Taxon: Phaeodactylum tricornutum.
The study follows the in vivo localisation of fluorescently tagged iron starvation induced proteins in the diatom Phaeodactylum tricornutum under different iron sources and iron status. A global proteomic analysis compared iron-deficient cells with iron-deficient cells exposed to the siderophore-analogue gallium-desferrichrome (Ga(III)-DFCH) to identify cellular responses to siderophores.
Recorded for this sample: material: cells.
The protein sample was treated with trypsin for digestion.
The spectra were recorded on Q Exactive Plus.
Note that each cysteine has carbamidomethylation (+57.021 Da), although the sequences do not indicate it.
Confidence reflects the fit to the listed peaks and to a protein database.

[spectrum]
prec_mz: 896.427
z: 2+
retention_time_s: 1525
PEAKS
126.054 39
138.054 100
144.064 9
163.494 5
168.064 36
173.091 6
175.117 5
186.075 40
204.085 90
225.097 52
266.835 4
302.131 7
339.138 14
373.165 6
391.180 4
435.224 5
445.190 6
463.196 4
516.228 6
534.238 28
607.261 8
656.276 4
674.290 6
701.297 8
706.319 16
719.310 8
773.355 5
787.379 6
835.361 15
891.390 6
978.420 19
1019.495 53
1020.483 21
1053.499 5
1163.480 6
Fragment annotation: [(435.224, "y4"), (607.261, "y6"), (1019.495, "y10"), (225.097, "b2"), (339.138, "b3"), (674.290, "b6"), (773.355, "b7"), (656.276, "b6-H2O")]
Ranked matches: {"SHNYTAVPTTIGDSNSK": 0.90}
PTMs: none
Chemical formula: C75H118N22O29
Matched intensity: 22%
Bond coverage: 6 of 16
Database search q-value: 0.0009
Source protein: 1,3-beta-glucan synthase (BGS1, B7FQP6)
Organism: Phaeodactylum tricornutum
Stretches of unproven order: S1-H2, Y4-A6, P8-I11, G12-D13, S14-K17